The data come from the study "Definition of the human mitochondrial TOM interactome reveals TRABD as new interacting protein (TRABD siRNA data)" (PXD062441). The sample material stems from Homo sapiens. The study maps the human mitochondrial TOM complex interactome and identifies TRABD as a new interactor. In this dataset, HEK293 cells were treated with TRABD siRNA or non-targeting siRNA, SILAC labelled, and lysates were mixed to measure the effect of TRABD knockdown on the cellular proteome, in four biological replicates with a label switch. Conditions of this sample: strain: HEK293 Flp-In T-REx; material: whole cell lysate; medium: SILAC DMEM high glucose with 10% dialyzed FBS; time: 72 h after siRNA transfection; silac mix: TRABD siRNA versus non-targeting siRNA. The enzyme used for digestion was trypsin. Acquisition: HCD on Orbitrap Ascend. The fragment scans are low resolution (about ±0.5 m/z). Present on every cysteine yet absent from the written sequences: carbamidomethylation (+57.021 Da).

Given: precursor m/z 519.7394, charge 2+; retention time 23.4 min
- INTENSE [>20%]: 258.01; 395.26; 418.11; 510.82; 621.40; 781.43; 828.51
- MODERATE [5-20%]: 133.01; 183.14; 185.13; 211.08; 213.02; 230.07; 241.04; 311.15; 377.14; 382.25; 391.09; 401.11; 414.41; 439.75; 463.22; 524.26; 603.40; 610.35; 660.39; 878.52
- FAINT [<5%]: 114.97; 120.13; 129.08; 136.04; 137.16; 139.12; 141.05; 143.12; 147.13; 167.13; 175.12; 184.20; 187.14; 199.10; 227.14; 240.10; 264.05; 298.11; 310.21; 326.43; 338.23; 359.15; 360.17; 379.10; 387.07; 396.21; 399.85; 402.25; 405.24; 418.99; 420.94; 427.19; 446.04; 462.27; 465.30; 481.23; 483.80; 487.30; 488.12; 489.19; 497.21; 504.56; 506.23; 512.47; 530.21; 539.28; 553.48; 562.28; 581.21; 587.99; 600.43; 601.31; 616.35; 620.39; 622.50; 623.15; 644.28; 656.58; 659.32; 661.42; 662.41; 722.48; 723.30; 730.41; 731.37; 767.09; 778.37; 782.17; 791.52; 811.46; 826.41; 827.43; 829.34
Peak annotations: y1 at 185.13, y2 at 298.11, y3 at 395.26, y4 at 524.26, y5 at 621.40, y6 at 781.43, y6 2+ at 391.09, y7 at 878.52, y7 2+ at 439.75, b2 at 258.01, b3 at 418.11, b5 at 644.28, y1-H2O at 167.13, y5-H2O at 603.40, b2-H2O at 240.10, b2-NH3 at 241.04, b3-NH3 at 401.11, b4-H2O at 497.21, a1 at 133.01, a2 at 230.07, precursor-H2O 2+ at 510.82, y3 isotope at 396.21, b3-NH3 isotope at 402.25, b3 isotope at 418.99, y5 isotope at 622.50
Interpretation: CPCPEPLR[Label:13C(6)15N(4)]
Posterior probability: 99%
Modified residues: a heavy SILAC label on R8
Calculated monoisotopic mass: 1037.4662 Da
Share of listed intensity explained: 56%
Bond coverage: 7 of 7
Protein match: Ubiquitin-conjugating enzyme E2 Z (UBE2Z, Q9H832)
Taxon: Homo sapiens
Measured neutral mass: 1037.464 Da
Order not fixed by the main ion series: none